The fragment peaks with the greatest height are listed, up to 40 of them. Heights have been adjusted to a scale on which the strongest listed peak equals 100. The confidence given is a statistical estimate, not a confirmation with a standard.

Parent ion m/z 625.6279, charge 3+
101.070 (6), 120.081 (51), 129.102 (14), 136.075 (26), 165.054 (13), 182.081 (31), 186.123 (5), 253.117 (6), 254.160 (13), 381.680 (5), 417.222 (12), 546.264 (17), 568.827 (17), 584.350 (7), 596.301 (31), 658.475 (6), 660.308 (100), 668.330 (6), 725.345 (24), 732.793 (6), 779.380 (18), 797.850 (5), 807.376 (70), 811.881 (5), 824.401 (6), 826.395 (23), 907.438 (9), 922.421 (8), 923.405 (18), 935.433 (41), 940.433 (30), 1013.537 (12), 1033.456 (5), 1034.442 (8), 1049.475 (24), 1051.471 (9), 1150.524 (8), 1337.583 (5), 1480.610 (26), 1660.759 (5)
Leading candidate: RPYENFQNTEGKGTAY (very strong, 99%)
Modifications: none
Elemental formula: C82H119N23O28
Mass error: +1.3 ppm
Share of listed intensity explained: 80%
Source protein: Receptor-interacting serine/threonine-protein kinase 1 (RIPK1, Q13546)
Protein positions: 424-439
Observed mass: 1873.862 Da
Order taken from the database: R1-P2, G11-T14
Peak annotations:
101.070 6 Q immonium
120.081 51 F immonium
129.102 14 ?
136.075 26 Y immonium
165.054 13 ?
182.081 31 y1
186.123 5 int GK
253.117 6 y2
254.160 13 b2
381.680 5 ?
417.222 12 b3
546.264 17 b4
568.827 17 ?
584.350 7 ?
596.301 31 y6
658.475 6 ?
660.308 100 b5
668.330 6 ?
725.345 24 y7
732.793 6 ?
779.380 18 a6
797.850 5 ?
807.376 70 b6
811.881 5 b14++
824.401 6 ?
826.395 23 y8
907.438 9 a7
922.421 8 y9-H2O
923.405 18 y9-NH3
935.433 41 b7
940.433 30 y9
1013.537 12 ?
1033.456 5 ?
1034.442 8 ?
1049.475 24 b8
1051.471 9 y10-NH3
1150.524 8 b9
1337.583 5 ?
1480.610 26 ?
1660.759 5 ?

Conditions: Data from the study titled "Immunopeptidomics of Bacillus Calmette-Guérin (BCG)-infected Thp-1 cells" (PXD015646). The sample: organism: Homo sapiens infected with Mycobacterium bovis BCG; strain: THP-1; material: macrophage-like cells (PMA-differentiated); treatment: infection with BCG-GFP; extract: HLA class I-bound peptides (W6/32 immunoprecipitation); fraction: pooled odd HPLC fractions. The peptides were not produced by a protease digestion step. Instrument of acquisition: Orbitrap Fusion Lumos.